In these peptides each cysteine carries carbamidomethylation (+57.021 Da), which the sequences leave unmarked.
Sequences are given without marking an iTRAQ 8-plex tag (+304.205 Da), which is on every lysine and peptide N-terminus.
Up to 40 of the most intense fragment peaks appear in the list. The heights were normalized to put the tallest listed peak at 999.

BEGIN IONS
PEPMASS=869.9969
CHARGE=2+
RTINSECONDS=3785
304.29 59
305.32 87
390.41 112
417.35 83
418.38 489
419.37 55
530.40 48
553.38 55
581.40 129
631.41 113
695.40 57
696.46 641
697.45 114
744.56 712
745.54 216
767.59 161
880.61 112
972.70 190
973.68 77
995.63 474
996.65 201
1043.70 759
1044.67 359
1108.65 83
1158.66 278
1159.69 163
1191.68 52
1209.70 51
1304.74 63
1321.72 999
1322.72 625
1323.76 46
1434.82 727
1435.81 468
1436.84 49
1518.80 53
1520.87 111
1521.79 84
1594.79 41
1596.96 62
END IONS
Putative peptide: IYDALDITLIER (prob. 99%)
Mods: only the fixed ones
Chemical formula: C72[13C]7H131N18[15N]O24
Monoisotopic mass: 1737.9820 Da
Backbone bonds with an ion: 10 of 11
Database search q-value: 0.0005
Protein match: Arginine--tRNA ligase, cytoplasmic (Rars1, P40329)
Location: 322-333
Measured neutral mass: 1737.979 Da
Order not shown by the fragments: E11-R12
Interpreted peaks:
  304.29 y2
  417.35 y3
  530.40 y4
  631.41 y5
  744.56 y6
  972.70 y8
  1043.70 y9
  1158.66 y10
  1321.72 y11
  418.38 b1
  581.40 b2
  696.46 b3
  767.59 b4
  880.61 b5
  995.63 b6
  1108.65 b7
  1209.70 b8
  1191.68 b8-H2O
  390.41 a1
  553.38 a2
  419.37 b1 iso1
  697.45 b3 iso1
  745.54 y6 iso1
  973.68 y8 iso1
  996.65 b6 iso1
  1044.67 y9 iso1
  1159.69 y10 iso1

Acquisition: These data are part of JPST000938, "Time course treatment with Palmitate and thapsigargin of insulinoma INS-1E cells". Biological source: Rattus rattus. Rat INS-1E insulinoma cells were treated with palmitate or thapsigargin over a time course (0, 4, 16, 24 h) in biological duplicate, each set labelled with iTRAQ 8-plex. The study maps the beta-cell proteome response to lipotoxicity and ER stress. Conditions of this sample: material: INS-1E insulinoma cells; strain: INS-1E. Protein digestion was performed with trypsin. The fragmentation method was CID, and the measurements were made on LTQ Orbitrap Velos. MS2 resolution: low (0.5 m/z tolerance).